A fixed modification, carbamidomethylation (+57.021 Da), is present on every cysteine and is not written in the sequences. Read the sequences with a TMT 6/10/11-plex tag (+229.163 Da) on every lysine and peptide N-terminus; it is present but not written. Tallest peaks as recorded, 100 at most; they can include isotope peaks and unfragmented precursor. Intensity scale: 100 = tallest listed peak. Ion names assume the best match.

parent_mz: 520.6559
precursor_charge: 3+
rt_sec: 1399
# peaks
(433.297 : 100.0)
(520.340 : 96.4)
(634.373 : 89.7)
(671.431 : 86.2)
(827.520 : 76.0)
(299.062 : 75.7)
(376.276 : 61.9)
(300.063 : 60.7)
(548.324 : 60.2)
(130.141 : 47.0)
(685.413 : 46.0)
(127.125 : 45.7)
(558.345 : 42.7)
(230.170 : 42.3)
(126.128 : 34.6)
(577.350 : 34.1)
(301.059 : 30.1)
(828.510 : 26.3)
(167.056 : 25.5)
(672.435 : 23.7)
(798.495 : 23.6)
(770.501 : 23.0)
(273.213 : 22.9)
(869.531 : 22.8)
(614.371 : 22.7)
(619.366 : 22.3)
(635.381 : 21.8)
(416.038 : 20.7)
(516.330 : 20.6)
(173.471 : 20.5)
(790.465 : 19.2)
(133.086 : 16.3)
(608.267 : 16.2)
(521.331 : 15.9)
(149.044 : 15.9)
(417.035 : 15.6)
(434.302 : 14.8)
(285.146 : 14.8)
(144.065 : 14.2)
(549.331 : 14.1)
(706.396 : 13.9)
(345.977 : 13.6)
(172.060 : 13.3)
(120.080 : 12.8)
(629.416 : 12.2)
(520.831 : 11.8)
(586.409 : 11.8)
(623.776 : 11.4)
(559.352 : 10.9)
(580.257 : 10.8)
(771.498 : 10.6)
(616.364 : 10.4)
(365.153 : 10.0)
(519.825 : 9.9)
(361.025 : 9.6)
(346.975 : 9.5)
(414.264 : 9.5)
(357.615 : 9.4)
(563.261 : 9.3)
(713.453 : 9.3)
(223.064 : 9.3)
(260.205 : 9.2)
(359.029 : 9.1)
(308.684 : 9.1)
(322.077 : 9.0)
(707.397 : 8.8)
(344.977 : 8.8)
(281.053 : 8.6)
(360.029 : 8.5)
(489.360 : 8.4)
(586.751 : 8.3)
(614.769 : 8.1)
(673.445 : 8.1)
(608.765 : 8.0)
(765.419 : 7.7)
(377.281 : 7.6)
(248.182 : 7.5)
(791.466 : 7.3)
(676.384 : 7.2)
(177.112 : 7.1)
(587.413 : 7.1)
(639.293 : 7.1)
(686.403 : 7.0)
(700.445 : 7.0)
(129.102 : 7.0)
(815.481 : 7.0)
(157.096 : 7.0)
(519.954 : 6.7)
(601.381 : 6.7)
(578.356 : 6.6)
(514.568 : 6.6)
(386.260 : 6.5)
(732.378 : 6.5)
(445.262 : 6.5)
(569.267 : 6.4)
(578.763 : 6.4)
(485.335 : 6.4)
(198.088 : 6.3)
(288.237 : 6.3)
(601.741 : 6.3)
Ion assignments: y1 +K at 376.28 | y2 +G at 433.30 | y4 +GS at 577.35 | y5 +G at 634.37 | y7 +GV at 790.47 | b3 +GSA at 445.26 | b4 +L at 558.35 | b5 +L at 671.43 | b6 +V at 770.50 | b7 +G at 827.52 | y5-H2O at 616.36 | y5-H2O++ at 308.68 | tag ion at 230.17 | tag reporter at 126.13 | tag reporter at 127.13 | tag reporter at 130.14 | y1 iso1 at 377.28 | y2 iso1 at 434.30 | b4 iso1 at 559.35 | y4 iso1 at 578.36 | y5 iso1 at 635.38 | b5 iso1 at 672.44 | b5 iso2 at 673.45 | b6 iso1 at 771.50 | y7 iso1 at 791.47
Best hit: GSALLVGVGGSGK - 0.99
Modifications: only the fixed ones
Explained intensity: 42%
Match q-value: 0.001
Protein: AAA+ ATPase domain-containing protein (CHLRE_11g476050v5, A0A2K3D8D3)
Location: 1307-1319
Order not shown by the fragments: G1-A3, G10-S11

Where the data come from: Sample: Chlamydomonas reinhardtii. Experimental condition: material: extracellular vesicles from culture medium. Digestion enzyme: trypsin. Acquired on Orbitrap Fusion with HCD.